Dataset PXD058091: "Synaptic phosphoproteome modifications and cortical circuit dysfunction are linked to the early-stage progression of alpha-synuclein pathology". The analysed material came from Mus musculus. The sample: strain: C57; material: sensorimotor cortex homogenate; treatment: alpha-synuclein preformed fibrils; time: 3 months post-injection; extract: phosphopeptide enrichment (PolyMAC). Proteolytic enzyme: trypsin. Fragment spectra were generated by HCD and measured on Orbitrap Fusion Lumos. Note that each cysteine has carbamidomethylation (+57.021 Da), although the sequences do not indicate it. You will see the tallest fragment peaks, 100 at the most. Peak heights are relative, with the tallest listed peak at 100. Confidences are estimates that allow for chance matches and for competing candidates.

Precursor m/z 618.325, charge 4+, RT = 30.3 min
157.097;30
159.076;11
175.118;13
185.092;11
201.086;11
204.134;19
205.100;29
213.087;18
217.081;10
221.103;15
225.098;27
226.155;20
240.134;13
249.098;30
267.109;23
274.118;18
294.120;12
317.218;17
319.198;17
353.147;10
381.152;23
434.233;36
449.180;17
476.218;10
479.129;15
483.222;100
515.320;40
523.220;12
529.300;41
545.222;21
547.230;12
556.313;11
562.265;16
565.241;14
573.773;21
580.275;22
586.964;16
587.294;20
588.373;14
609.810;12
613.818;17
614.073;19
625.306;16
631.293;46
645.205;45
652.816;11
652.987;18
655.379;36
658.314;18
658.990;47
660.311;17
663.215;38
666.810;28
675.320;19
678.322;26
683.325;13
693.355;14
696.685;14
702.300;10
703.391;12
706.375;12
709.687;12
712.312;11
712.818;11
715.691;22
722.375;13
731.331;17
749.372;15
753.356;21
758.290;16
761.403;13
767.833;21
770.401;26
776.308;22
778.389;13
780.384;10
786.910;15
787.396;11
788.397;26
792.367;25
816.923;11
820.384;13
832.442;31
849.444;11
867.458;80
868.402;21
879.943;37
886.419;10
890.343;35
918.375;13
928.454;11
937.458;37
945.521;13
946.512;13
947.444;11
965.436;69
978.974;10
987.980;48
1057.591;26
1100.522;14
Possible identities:
- EHAELLQQSHSHKDEILQTVK (highly likely, 90%)
Modifications: none | Bonds covered: 7 of 20 | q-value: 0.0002 | From protein: E3 ubiquitin-protein ligase LRSAM1 (Lrsam1, Q80ZI6) | Species: Mus musculus | Precursor neutral mass: 2469.271 Da | Residues whose order the peaks leave open: E1-H2, A3-L5, S9-H10, S11-K13, D14-I16, L17-K21
Annotated peaks:
b2-H2O: 249.098
b2: 267.109
b4-H2O: 449.180
b5-H2O: 562.265
b5: 580.275
b10++: 587.294
y5: 588.373
precursor-H2O++++: 613.818
precursor-NH3++++: 614.073
b6: 693.355
y13++: 761.403
y14-NH3++: 816.923
y8: 945.521